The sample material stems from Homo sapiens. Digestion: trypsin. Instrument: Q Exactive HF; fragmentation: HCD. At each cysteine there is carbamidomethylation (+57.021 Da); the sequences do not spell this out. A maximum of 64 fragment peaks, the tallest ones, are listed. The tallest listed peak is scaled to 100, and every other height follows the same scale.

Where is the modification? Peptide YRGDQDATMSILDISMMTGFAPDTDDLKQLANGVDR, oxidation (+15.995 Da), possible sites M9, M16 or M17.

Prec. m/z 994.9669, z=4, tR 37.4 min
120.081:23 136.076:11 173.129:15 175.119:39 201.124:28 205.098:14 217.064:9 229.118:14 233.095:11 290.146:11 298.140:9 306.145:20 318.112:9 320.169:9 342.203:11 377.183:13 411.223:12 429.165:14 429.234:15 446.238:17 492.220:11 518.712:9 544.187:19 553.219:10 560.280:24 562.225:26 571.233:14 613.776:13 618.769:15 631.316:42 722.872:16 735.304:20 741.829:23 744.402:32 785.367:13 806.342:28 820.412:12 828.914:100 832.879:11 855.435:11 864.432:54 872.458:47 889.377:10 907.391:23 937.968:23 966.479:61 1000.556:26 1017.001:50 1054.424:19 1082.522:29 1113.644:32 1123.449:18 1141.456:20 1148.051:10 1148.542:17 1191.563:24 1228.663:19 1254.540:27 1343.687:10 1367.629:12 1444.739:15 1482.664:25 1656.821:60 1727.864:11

It sits on M9: YRGDQDATM[Oxidation]SILDISMMTGFAPDTDDLKQLANGVDR. There is a fit between y(22)++ at 1191.563, b(11) at 1254.540 and b(13) at 1482.664 and M9, and none between y(22)++ at 1191.563, b(11) at 1254.540 and b(13) at 1482.664 and M16. y(20)++ at 1082.522, b(11) at 1254.540 and b(13) at 1482.664 can be explained by M9 but not by M17.

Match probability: 99%
Interpreted peaks: {"Imm-F": 120.081, "Imm-Y": 136.076, "int SI-CO": 173.129, "y(1)": 175.119, "int SI": 201.124, "int GF": 205.098, "int LD": 229.118, "int MT": 233.095, "y(2)": 290.146, "int TGF": 306.145, "b(2)": 320.169, "int ILD": 342.203, "int TGFA": 377.183, "int PDTD": 429.165, "int SILD": 429.234, "y(4)": 446.238, "b(4)": 492.220, "b(9)-H2O++": 518.712, "int PDTDD": 544.187, "y(5)": 560.280, "b(10)-H2O++": 562.225, "b(10)++": 571.233, "b(11)-H2O++": 618.769, "y(6)": 631.316, "y(13)++": 722.872, "b(6)": 735.304, "b(13)++": 741.829, "y(7)": 744.402, "b(7)": 806.342, "y(15)++": 828.914, "b(15)-H2O++": 832.879, "y(8)-NH3": 855.435, "y(16)++": 864.432, "y(8)": 872.458, "b(8)-H2O": 889.377, "b(8)": 907.391, "y(17)++": 937.968, "y(18)++": 966.479, "y(9)": 1000.556, "y(19)++": 1017.001, "b(9)": 1054.424, "y(20)++": 1082.522, "y(10)": 1113.644, "b(10)-H2O": 1123.449, "b(10)": 1141.456, "y(21)++": 1148.051, "y(22)++": 1191.563, "y(11)": 1228.663, "b(11)": 1254.540, "y(12)": 1343.687, "b(12)": 1367.629, "y(13)": 1444.739, "b(13)": 1482.664, "y(15)": 1656.821, "y(16)": 1727.864}